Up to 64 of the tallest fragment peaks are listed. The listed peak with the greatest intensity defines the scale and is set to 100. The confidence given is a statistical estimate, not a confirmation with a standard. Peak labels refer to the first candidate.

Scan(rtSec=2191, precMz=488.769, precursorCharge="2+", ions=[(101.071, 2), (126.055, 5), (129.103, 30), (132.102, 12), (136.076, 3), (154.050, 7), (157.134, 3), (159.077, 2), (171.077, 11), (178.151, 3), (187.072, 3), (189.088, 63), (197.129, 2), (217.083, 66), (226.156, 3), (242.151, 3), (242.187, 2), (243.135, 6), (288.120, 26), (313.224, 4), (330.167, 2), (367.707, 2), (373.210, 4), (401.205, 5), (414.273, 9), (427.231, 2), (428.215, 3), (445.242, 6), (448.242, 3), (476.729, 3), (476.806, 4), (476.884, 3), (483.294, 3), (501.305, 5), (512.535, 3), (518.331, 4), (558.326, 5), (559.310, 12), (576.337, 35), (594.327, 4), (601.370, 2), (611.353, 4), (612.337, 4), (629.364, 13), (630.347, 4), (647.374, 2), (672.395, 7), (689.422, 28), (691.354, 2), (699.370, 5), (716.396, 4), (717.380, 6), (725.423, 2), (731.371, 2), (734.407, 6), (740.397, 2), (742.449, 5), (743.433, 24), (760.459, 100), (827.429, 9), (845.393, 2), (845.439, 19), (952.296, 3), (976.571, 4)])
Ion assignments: 132.102 (y1 +I) | 448.242 (y4 +TSQ) | 576.337 (y5 +K) | 689.422 (y6 +I) | 760.459 (y7 +A) | 217.083 (b2 +SE) | 288.120 (b3 +A) | 401.205 (b4 +I) | 630.347 (b6 +KT) | 717.380 (b7 +S) | 845.439 (b8 +Q) | 242.151 (y2-H2O) | 243.135 (y2-NH3) | 330.167 (y3-NH3) | 558.326 (y5-H2O) | 559.310 (y5-NH3) | 672.395 (y6-NH3) | 742.449 (y7-H2O) | 743.433 (y7-NH3) | 612.337 (b6-H2O) | 699.370 (b7-H2O) | 827.429 (b8-H2O) | 189.088 (a2) | 373.210 (a4) | 242.187 (IK internal) | 313.224 (AIK internal) | 414.273 (AIKT internal) | 445.242 (KTSQ internal) | 101.071 (Imm-Q)
Hits:
1) SEAIKTSQI (prob. 99%)
Modified residues: none; Molecular formula: C41H73N11O16; Bonds covered: 7 of 8; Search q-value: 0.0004; Protein's organism: Homo sapiens

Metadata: Organism(s): Homo sapiens. Recorded for this sample: strain: ECN90 beta-cell line; material: pancreatic beta cells; treatment: interferon-alpha; fraction: even HPLC fractions pool. No protease digestion was performed before the peptides were measured. Acquisition was done on Q Exactive HF.